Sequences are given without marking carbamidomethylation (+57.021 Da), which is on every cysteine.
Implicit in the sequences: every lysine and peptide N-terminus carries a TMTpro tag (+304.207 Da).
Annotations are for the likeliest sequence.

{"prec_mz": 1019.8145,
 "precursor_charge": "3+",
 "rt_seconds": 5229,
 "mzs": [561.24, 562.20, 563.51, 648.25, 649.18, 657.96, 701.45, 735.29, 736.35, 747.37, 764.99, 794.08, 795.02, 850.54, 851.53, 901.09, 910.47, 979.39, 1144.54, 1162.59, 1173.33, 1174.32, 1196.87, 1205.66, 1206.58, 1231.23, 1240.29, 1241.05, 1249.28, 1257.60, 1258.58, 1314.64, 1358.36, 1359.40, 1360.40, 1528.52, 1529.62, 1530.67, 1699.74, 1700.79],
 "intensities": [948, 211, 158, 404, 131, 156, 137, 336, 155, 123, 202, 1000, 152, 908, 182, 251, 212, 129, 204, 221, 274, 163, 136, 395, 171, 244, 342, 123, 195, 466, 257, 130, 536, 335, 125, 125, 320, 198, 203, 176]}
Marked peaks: 561.24 y4, 648.25 y5 +S, 735.29 y6 +S, 1173.33 y9 +CYD, 1358.36 y11 +GQ, 1528.52 y13 +GI, 764.99 y13(2+), 901.09 y16(2+) +GSQ, 747.37 b4, 910.47 b5 +Y, 1144.54 b7 +SF, 1257.60 b8 +L, 1314.64 b9 +G, 657.96 b9(2+), 701.45 b10(2+) +S, 1529.62 b11 +Q, 794.08 b12(2+) +G, 1699.74 b13 +I, 850.54 b13(2+), 1205.66 b19(2+), 1249.28 b20(2+) +S, 979.39 b6-H2O, 1240.29 b20-H2O(2+), 562.20 y4 iso1, 649.18 y5 iso1, 1174.32 y9 iso1, 1258.58 b8 iso1, 1359.40 y11 iso1, 1530.67 b11 iso1, 1700.79 b13 iso1
Candidate: LDLTYSFLGSQGIGQCYDSSPCER [0.99]
Modified residues: only the fixed ones
Molecular formula: C125[13C]7H202N32[15N]2O45S2
Calculated mass: 3056.4180 Da
Bond coverage: 13 of 23
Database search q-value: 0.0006

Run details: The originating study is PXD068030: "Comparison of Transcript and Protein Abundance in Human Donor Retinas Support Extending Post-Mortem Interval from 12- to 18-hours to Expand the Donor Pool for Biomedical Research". Taxonomy: Homo sapiens. Sample conditions: material: retina (macular punch inferior to fovea); mixed in multiplex: post-mortem interval 12 h and 18 h, 7 donors; fraction: high pH fraction 31% acetonitrile. Peptides were produced with trypsin as the protease. The spectra come from Orbitrap Eclipse, and fragmentation was by CID. Fragment m/z values are accurate only to about 0.5.